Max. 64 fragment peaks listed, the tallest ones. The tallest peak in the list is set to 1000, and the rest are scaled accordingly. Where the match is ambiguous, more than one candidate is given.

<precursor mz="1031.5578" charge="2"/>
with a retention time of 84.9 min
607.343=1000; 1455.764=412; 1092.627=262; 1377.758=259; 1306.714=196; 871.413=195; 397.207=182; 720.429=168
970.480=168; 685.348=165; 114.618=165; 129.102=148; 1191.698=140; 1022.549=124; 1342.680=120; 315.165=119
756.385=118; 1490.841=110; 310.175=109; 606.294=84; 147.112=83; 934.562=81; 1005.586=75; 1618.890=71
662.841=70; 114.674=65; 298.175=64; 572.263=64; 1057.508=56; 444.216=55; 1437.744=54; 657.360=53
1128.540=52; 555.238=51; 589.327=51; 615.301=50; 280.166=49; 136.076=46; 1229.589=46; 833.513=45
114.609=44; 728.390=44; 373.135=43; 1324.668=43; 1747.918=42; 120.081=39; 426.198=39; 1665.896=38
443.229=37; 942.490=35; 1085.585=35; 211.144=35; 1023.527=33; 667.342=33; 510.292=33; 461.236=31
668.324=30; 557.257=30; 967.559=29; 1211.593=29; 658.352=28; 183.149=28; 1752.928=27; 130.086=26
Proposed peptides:
1. KADEQLADVSATLLPLSYK (almost certain)
Mass error: +0.8 ppm | Protein's organism: Marchantia polymorpha | Neutral mass: 2061.101 Da
Matched peaks: y1 (147.11), y2 (310.18), y3 (397.21), y4 (510.29), y5 (607.34), y6 (720.43), y7 (833.51), y8 (934.56), y9 (1005.59), y10 (1092.63), y11 (1191.70), y12 (1306.71), y13 (1377.76), y14 (1490.84), y15 (1618.89), y16 (1747.92), b3 (315.17), b5 (572.26), b6 (685.35), b7 (756.39), b8 (871.41), b9 (970.48), b10 (1057.51), b11 (1128.54), b12 (1229.59), b12++ (615.30), b13 (1342.68), b14 (1455.76), b14++ (728.39), b16 (1665.90), b17 (1752.93), y1-H2O (129.10), y1-NH3 (130.09), y5-H2O (589.33), b4-H2O (426.20), b5-NH3 (555.24), b6-H2O (667.34), b6-NH3 (668.32), b12-H2O (1211.59), b12-H2O++ (606.29), b13-H2O (1324.67), b13-H2O++ (662.84), b14-H2O (1437.74), a9 (942.49), precursor-H2O++ (1022.55), LP-CO internal (183.15), LP internal (211.14), PLS-H2O internal (280.17), PLS internal (298.18), DEQ internal (373.14), PLSY internal (461.24), Imm-Y (136.08)

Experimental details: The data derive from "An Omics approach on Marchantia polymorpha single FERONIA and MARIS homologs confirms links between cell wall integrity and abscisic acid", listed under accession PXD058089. In terms of species, the sample is from Marchantia polymorpha. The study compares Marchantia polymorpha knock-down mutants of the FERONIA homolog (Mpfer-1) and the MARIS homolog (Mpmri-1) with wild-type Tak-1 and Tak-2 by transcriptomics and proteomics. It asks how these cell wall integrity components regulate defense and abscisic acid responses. Sample conditions: run type: fraction series; material: thallus with rhizoids; pooled conditions: Tak-1, Tak-2, Mpfer-1, Mpmri-1; extract: strong cation exchange fractionation; fraction: SCX fraction 7. Enzymatic digestion was performed using trypsin. The spectra come from Q Exactive Plus, and fragmentation was by HCD.